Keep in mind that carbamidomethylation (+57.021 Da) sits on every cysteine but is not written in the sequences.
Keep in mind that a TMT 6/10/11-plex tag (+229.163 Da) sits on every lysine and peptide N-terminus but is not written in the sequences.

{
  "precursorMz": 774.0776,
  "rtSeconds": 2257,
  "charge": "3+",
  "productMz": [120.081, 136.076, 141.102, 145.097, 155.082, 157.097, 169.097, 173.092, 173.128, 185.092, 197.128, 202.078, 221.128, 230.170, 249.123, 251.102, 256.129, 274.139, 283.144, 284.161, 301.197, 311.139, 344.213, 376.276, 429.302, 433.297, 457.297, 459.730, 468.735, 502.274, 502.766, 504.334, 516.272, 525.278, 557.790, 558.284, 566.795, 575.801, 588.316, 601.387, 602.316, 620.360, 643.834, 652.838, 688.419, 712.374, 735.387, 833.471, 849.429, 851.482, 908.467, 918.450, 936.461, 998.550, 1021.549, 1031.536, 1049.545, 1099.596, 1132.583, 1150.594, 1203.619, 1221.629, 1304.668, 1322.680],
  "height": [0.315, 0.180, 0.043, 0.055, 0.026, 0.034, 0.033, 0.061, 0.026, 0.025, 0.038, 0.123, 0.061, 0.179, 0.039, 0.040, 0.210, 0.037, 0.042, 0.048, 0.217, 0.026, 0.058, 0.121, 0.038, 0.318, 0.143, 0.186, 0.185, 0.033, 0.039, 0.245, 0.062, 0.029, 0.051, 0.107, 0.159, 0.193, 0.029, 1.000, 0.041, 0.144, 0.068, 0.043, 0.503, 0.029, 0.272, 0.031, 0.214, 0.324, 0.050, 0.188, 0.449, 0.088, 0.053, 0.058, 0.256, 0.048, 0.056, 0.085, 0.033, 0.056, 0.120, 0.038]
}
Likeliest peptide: NIYDNSLTATFYSPAGK
P(correct): 0.99
Not ruled out: none in contention
Modified residues: only the fixed ones
Formula: C100[13C]8H164N22[15N]2O32
Theoretical neutral mass: 2319.2153 Da
Matched intensity: 82%
Backbone bonds with an ion: 16 of 16
Protein match: Toxin-antitoxin system YwqK family antitoxin (EU348_18820, A0A411DRZ7)
Measured neutral mass: 2319.211 Da
Peak annotations: 120.081 immonium F, 136.076 immonium Y, 141.102 int(PA-CO), 145.097 int(TA-CO), 155.082 int(TA-H2O), 157.097 int(SP-CO), 169.097 int(PA), 173.092 int(TA), 185.092 int(SP), 221.128 int(TF-CO), 230.170 whole tag, 249.123 int(TF), 251.102 int(YS), 256.129 int(SPA), 274.139 int(TAT), 283.144 int(FY-CO), 301.197 y4(2+), 311.139 int(FY), 344.213 b1, 376.276 y1, 429.302 a2, 433.297 y2, 457.297 b2, 504.334 y3, 601.387 y4, 620.360 b3, 688.419 y5, 735.387 b4, 833.471 y6-H2O, 849.429 b5, 851.482 y6, 908.467 a6, 918.450 b6-H2O, 936.461 b6, 998.550 y7, 1021.549 a7, 1031.536 b7-H2O, 1049.545 b7, 1099.596 y8, 1132.583 b8-H2O, 1150.594 b8, 1203.619 b9-H2O, 1221.629 b9, 1304.668 b10-H2O, 1322.680 b10

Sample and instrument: The sample is from Chryseobacterium sp. P567. Sample details: strain: WX1; material: cells; time: 24 h; medium: doxycycline degradation medium. Protease: trypsin. Spectra were recorded on Orbitrap Exploris 480 using HCD fragmentation.